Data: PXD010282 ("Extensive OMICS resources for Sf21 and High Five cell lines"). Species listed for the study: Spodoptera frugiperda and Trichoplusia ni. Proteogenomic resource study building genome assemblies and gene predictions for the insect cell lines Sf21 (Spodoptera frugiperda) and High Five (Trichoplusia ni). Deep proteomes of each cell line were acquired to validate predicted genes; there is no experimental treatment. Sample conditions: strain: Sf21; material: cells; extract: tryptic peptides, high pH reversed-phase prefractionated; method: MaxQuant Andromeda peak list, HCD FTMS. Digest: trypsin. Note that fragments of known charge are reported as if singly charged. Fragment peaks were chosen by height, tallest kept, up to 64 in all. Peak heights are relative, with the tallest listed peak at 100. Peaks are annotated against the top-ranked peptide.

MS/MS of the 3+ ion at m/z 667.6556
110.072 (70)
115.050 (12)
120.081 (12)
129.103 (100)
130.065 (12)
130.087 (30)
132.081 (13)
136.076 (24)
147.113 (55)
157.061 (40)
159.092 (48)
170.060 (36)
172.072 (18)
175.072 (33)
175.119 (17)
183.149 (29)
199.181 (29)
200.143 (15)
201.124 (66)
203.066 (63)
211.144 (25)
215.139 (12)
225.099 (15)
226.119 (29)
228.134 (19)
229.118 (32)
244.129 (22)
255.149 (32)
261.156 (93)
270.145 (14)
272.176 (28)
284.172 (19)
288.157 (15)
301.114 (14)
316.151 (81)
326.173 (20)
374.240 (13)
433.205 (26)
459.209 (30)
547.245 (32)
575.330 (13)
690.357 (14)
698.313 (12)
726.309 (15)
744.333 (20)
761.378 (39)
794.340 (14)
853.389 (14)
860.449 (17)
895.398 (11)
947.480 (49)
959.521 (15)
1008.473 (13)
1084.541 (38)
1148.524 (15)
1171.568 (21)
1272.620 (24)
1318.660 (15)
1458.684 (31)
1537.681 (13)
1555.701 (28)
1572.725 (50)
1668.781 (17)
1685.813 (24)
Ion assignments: 110.072 [H immonium] | 129.103 [y1-H2O] | 130.087 [y1-NH3] | 147.113 [y1] | 172.072 [NG internal] | 175.072 [a2] | 201.124 [VT internal] | 203.066 [b2] | 215.139 [TL internal] | 225.099 [SH internal] | 228.134 [LN internal] | 229.118 [DI internal] | 244.129 [y2-NH3] | 261.156 [y2] | 288.157 [a3] | 301.114 [NGE internal] | 316.151 [b3] | 433.205 [y4] | 547.245 [y5] | 761.378 [y7] | 860.449 [y8] | 947.480 [y9] | 1084.541 [y10] | 1171.568 [y11] | 1272.620 [y12] | 1458.684 [y14] | 1555.701 [y15-NH3] | 1572.725 [y15] | 1668.781 [y16-NH3] | 1685.813 [y16]
Peptide: SDILNGETSHSVTLNGDNK [99%]
Formula: C81H133N25O34; Observed mass: 1999.945 Da; Order taken from the database: S1-D2, G6-E7, T13-L14, G16-D17